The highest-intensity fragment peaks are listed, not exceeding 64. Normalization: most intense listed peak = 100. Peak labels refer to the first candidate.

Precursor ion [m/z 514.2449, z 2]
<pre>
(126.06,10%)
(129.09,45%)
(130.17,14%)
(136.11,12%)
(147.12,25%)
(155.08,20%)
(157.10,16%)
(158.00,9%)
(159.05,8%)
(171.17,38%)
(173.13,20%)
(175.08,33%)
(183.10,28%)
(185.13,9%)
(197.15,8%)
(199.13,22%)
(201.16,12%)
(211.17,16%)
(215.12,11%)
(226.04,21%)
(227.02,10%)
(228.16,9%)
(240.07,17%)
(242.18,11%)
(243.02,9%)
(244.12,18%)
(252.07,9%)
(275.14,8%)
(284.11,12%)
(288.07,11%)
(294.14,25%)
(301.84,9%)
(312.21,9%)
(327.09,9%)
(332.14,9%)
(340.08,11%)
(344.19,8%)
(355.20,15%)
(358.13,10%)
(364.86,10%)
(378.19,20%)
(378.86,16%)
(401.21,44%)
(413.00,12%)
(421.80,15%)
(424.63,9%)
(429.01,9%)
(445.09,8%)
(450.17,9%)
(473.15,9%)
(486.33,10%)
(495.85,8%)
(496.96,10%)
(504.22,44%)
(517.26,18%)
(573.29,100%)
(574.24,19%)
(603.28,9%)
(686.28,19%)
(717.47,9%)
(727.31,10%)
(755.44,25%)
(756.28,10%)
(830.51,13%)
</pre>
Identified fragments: {"157.10": "y1-H2O+", "175.08": "y1+", "242.18": "b2+", "244.12": "y2-H3PO4+", "340.08": "b3-NH3+", "401.21": "y7-H3PO4++", "450.17": "y7++", "486.33": "y4-H3PO4+", "573.29": "b5+ or y5-H3PO4+", "686.28": "b6+", "755.44": "b7-H3PO4+", "756.28": "b7-H3PO4+ iso1"}
Best match: KLDSELS[+79.9663]R
How sure: 60%
Also possible: KLDS[+79.9663]ELSR, probability 40%
From protein: Adhesion G protein-coupled receptor B1 (Adgrb1, C0HL12) | Taxon: Rattus norvegicus

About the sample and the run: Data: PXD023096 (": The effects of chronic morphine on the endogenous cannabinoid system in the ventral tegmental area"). Organism(s): Rattus norvegicus. Recorded for this sample: strain: Sprague Dawley; material: ventral tegmental area tissue; extract: RIPA lysate, SDS-PAGE in-gel trypsin digest. Note that the instrument was Orbitrap Fusion Lumos. Fragment tolerance: 0.5 m/z.